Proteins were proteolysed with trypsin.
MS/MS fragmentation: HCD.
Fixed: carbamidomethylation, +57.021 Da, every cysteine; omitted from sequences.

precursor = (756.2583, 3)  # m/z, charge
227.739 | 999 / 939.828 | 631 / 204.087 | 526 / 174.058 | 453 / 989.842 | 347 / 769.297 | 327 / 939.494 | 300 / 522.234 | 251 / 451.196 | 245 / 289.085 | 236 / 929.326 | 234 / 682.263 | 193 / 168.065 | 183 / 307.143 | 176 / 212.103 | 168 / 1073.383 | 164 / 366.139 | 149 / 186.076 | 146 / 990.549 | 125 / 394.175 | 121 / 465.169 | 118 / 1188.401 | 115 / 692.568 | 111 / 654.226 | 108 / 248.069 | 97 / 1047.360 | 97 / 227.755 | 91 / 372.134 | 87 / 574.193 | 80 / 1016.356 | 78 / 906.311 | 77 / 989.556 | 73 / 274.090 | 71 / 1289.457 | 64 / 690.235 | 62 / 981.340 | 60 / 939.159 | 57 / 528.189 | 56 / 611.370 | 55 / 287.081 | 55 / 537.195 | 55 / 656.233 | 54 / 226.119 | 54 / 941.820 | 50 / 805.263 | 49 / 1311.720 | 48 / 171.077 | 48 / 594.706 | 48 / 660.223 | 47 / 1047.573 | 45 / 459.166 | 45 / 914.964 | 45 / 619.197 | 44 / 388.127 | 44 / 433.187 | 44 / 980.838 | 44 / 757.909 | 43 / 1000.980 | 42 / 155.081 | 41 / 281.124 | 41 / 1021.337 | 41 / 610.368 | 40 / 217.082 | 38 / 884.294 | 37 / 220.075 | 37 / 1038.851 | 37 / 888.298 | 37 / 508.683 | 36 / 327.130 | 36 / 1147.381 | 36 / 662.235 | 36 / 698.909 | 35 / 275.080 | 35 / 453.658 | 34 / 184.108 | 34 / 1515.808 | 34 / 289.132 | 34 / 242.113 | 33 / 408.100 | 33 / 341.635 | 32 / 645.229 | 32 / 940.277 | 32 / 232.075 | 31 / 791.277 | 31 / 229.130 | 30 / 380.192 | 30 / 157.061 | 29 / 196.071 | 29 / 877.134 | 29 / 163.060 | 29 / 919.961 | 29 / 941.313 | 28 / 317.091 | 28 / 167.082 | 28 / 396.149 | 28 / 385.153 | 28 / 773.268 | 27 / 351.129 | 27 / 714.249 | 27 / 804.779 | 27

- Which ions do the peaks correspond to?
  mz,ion
307.143,y2
394.175,y3
451.196,y4
522.234,y5
682.263,y6
341.635,y6++
769.297,y7
385.153,y7++
929.326,y8
465.169,y8++
1016.356,y9
508.683,y9++
1073.383,y10
537.195,y10++
1188.401,y11
594.706,y11++
1289.457,y12
645.229,y12++
884.294,y16++
941.313,y17++
989.842,y18++
1047.360,y19++
174.058,b1
289.085,b2
289.132,y2-H2O
433.187,y4-H2O
528.189,y10-H2O++
980.838,y18-H2O++
981.340,y18-NH3++
1038.851,y19-NH3++
327.130,int(DPN)
372.134,int(PNC)
408.100,int(CSC)
459.166,int(PNCS)
619.197,int(PNCSC)
690.235,int(PNCSCA)
941.820,y17++ isotope

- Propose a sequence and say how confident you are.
  [Acetyl]-MDPNCSCATDGSCSCAGSCK
Certainty: 99%